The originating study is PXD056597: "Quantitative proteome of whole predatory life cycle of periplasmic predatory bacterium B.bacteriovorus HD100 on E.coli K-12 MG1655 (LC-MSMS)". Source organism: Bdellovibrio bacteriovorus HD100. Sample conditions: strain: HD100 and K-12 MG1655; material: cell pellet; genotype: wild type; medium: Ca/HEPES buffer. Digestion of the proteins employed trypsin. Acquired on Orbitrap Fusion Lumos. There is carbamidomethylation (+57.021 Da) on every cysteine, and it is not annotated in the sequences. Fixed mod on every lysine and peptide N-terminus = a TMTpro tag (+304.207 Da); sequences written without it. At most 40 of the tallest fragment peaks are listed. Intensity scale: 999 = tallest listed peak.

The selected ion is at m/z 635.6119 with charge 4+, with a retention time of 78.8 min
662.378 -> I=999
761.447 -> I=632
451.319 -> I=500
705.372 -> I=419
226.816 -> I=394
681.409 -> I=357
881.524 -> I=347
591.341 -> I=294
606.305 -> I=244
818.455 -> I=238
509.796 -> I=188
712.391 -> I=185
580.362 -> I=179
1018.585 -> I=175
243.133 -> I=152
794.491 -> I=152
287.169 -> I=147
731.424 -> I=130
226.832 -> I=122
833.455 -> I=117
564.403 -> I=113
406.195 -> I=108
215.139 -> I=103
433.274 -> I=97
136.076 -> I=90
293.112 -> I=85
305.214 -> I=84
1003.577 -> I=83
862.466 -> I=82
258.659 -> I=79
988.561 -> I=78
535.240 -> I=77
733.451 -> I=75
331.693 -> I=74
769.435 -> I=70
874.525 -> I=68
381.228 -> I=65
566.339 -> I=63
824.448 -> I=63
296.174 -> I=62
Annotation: 451.319 is y1 | 580.362 is y2 | 681.409 is y3 | 794.491 is y4 | 881.524 is y5 | 1018.585 is y6 | 509.796 is y6 2+ | 566.339 is y7 2+ | 712.391 is y9 2+ | 833.455 is y11 2+ | 433.274 is b1 | 591.341 is b3 | 662.378 is b4 | 761.447 is b5 | 874.525 is b6 | 1003.577 is b7 | 824.448 is y11-H2O 2+ | 733.451 is a5 | 215.139 is IT internal | 243.133 is IE internal | 293.112 is YE internal | 406.195 is EIY internal | 535.240 is EIYE internal | 136.076 is Imm-Y | 305.214 is tag ion
Suggested sequence: QTGAVIEIYEIHSITEK (prob. 99%)
PTMs: only the fixed ones
Elemental formula: C102[13C]14H189N23[15N]4O35
Precursor error: -0.2 ppm
Matched intensity: 69%
Bond coverage: 14 of 16
Species: Bdellovibrio bacteriovorus
Precursor neutral mass: 2538.418 Da
Order not shown by the fragments: T2-G3, Y9-E10